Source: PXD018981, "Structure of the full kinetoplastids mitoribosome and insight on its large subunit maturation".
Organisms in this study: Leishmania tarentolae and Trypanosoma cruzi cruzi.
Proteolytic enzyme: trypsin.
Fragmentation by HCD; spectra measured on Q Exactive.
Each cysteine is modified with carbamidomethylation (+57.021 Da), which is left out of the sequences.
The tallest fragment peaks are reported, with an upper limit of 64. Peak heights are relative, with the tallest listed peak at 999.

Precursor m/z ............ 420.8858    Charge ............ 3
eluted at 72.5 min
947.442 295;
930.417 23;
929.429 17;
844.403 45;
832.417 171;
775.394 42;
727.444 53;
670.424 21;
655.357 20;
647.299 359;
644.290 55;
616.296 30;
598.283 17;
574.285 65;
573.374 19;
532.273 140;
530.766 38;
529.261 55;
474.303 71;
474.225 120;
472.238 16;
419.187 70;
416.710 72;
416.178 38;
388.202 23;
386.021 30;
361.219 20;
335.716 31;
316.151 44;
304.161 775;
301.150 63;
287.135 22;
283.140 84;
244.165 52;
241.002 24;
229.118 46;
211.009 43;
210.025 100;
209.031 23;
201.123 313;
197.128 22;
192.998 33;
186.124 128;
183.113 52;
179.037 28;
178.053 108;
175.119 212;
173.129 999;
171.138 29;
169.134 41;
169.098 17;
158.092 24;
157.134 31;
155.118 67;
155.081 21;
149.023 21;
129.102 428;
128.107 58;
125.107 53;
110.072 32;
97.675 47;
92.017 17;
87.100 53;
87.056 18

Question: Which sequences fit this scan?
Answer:
1. LSIDGKDLDER (0.99)

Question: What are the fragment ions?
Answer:
- 173.129: a2+
- 304.161: y2+
- 647.299: y5+
- 201.123: b2+
- 947.442: y8+
- 175.119: y1+
- 832.417: y7+
- 532.273: y4+
- 186.124: internal GK
- 474.225: y8++
- 416.710: y7++
- 419.187: y3+
- 574.285: y10++
- 301.150: internal DGK
- 183.113: b2-H2O+
- 229.118: internal ID
- 316.151: internal SID
- 775.394: y6+
- 416.178: internal DGKD
- 530.766: y9++
- 158.092: y1-NH3+
- 930.417: y8-NH3+
- 388.202: y6++
- 287.135: y2-NH3+
- 929.429: y8-H2O+
- 472.238: internal KDLD

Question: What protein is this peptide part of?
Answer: Ubiquitin-like domain-containing protein (LtaPh_2522800, A0A640KJV3, Leishmania tarentolae), residues 142 to 152.